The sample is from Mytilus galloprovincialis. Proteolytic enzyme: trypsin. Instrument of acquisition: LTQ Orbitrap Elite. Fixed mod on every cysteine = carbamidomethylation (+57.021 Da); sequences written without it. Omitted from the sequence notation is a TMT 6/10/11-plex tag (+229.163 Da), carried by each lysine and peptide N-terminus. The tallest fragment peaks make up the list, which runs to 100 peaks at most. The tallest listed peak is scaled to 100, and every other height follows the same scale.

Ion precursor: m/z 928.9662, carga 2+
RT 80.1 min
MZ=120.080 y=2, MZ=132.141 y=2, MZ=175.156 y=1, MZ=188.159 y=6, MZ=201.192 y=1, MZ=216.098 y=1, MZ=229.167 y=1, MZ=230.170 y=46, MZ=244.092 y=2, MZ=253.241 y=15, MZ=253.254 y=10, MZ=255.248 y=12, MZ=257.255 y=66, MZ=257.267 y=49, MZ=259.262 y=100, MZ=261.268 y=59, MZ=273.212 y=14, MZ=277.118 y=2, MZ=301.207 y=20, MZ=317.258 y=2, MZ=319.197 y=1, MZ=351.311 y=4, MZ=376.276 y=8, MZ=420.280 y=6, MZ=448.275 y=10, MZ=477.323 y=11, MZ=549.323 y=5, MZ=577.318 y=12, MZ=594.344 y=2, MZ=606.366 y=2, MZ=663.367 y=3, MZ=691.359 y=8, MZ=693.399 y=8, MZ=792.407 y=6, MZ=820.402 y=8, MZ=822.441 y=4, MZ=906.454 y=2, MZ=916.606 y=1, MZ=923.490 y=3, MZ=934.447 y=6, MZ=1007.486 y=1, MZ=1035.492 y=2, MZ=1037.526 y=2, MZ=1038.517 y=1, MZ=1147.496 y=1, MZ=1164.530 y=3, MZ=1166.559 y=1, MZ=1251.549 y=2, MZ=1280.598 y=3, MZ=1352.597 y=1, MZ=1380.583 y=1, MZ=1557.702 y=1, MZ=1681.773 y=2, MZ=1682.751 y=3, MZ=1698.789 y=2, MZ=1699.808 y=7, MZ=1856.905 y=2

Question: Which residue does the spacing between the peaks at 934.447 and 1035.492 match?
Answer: The spacing of 101.045 matches threonine (T), whose residue mass is 101.048.

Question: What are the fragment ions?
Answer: 230.170 (cleaved tag), 301.207 (b1), 273.212 (a1), 577.318 (b3), 477.323 (y2), 448.275 (b2), 691.359 (b4), 376.276 (y1), 820.402 (b5), 693.399 (y4), 792.407 (a5), 934.447 (b6), 420.280 (a2), 549.323 (a3), 822.441 (y5), 923.490 (y6), 1164.530 (b8), 663.367 (a4), 606.366 (y3), 1035.492 (b7), 1037.526 (y7), 906.454 (y6-NH3), 120.080 (imm(F))

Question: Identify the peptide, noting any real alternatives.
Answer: AFENENTESETK
Confidence in the match: 0.99
Also possible: none in contention